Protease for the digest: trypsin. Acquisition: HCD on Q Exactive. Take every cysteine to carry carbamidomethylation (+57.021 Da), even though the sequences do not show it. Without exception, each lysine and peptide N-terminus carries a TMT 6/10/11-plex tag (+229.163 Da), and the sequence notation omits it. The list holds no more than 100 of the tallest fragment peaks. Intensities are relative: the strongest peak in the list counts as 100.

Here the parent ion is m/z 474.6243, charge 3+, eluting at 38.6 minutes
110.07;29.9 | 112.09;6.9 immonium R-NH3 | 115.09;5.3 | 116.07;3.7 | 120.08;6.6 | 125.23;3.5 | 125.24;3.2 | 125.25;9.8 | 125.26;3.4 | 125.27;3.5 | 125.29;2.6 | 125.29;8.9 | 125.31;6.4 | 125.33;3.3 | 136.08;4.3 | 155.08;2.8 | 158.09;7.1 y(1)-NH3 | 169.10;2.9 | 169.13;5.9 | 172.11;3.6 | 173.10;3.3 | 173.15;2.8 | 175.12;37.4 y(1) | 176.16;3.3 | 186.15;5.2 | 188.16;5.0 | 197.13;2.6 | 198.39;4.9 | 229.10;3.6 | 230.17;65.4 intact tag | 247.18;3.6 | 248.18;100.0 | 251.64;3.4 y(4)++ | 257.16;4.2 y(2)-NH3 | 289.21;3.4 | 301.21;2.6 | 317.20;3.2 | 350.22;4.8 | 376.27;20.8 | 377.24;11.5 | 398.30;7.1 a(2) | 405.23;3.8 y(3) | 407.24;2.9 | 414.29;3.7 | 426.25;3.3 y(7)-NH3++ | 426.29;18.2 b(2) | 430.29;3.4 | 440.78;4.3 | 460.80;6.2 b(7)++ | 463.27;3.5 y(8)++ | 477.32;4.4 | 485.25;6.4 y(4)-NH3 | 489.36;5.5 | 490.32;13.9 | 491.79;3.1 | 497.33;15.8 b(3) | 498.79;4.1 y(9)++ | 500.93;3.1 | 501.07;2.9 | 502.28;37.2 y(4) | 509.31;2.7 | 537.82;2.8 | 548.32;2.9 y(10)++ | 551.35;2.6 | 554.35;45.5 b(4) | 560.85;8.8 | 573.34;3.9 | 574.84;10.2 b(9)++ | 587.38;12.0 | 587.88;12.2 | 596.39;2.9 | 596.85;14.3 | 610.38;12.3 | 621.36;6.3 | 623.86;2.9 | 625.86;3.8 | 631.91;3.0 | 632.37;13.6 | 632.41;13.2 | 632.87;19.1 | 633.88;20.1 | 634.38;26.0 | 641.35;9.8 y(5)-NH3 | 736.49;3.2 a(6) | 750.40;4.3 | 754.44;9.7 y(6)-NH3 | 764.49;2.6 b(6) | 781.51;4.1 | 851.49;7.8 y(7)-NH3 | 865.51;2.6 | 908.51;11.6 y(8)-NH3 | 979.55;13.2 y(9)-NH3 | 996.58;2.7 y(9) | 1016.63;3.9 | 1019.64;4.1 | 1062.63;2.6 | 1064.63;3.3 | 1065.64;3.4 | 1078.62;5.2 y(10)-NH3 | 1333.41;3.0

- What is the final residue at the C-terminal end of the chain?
  Arginine, R.

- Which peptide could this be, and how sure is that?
  PVAGPLRPMVR
Probability correct: 0.99

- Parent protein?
  60S ribosomal protein L13 (A0A8C4YXM1), residues 50 to 60.

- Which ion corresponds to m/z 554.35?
  At m/z 554.35: b(4), corresponding to the first 4 residues (PVAG), charge 1+.

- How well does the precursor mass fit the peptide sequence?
  Expected m/z 474.6253; deviation -2.0 ppm.